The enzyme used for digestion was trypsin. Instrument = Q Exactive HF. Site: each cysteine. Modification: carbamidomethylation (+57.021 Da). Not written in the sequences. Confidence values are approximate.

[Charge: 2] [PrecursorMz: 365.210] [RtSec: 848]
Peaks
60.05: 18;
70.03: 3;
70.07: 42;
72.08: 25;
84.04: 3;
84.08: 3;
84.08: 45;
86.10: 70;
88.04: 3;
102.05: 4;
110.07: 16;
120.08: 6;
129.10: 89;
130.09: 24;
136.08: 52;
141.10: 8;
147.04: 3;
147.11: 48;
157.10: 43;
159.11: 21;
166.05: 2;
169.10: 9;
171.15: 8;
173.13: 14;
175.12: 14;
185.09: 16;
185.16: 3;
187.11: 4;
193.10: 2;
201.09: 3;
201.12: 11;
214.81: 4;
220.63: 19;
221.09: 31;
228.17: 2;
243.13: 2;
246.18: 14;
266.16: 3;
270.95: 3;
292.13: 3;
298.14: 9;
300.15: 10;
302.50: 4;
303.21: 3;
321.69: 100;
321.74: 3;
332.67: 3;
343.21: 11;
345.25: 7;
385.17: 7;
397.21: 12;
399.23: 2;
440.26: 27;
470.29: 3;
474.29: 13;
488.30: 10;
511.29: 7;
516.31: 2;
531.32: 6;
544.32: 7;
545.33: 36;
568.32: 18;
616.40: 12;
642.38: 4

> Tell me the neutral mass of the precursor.
(m/z − 1.00728) × 2 = 728.405 Da.

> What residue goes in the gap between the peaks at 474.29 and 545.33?
Subtraction gives 71.04, which matches the residue mass of alanine (A) (71.04).

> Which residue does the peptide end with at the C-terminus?
Lysine (K).

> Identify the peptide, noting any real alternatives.
SPAEVVK
Assignment confidence: firm

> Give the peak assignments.
  60.05 a1
  70.07 immonium P
  72.08 immonium V
  84.04 immonium E-H2O
  84.08 immonium K-NH3
  102.05 immonium E
  129.10 y1-H2O
  130.09 y1-NH3
  147.11 y1
  157.10 a2
  185.09 b2
  228.17 y2-H2O
  246.18 y2
  298.14 int(PAE)
  300.15 int(AEV)
  321.69 y6^2
  345.25 y3
  385.17 b4
  397.21 int(PAEV)
  399.23 int(AEVV)
  474.29 y4
  545.33 y5
  642.38 y6
Looks chimeric with: YGAPPAR, 2+, precursor 366.20. Ions: y1 175.12, b2 221.09, b3 292.13, y3 343.21, y4 440.26, y5 511.29, y6 568.32